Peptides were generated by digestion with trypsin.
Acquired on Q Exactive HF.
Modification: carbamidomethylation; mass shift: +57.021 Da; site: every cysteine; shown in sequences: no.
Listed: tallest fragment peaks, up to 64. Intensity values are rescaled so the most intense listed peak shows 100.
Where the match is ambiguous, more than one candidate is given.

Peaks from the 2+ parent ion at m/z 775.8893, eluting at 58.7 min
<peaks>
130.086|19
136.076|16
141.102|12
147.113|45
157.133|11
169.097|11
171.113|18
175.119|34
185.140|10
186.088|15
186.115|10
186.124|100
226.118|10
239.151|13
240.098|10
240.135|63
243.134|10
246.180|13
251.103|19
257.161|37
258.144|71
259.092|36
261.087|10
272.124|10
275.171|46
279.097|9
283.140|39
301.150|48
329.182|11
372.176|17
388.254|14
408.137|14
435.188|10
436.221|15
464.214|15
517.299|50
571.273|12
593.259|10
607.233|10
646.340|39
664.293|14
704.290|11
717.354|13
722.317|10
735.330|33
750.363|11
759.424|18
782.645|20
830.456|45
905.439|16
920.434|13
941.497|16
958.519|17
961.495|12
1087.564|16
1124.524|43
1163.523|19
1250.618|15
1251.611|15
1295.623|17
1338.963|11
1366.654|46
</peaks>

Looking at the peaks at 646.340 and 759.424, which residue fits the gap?
Here the gap is 113.084, a match for leucine or isoleucine (L/I) with its residue mass of 113.084.

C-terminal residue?
K, that is, lysine.

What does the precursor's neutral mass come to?
1549.764 Da, which is the difference m/z − 1.00728 multiplied by 2.

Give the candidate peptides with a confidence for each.
GKDYEQAIEELQK (0.99)

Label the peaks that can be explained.
130.09  y1-NH3
136.08  Imm-Y
147.11  y1
169.10  b2-NH3
186.12  b2
243.13  internal IE
251.10  internal DY-CO
257.16  y2-H2O
258.14  y2-NH3
259.09  internal EE
275.17  y2
279.10  internal DY
283.14  b3-H2O
301.15  b3
372.18  internal IEE
388.25  y3
408.14  internal DYE
436.22  a4
464.21  b4
517.30  y4
593.26  b5
646.34  y5
704.29  b6-NH3
759.42  y6
830.46  y7
905.44  b8
941.50  y8-NH3
958.52  y8
1087.56  y9
1163.52  b10
1250.62  y10
1251.61  y10 13C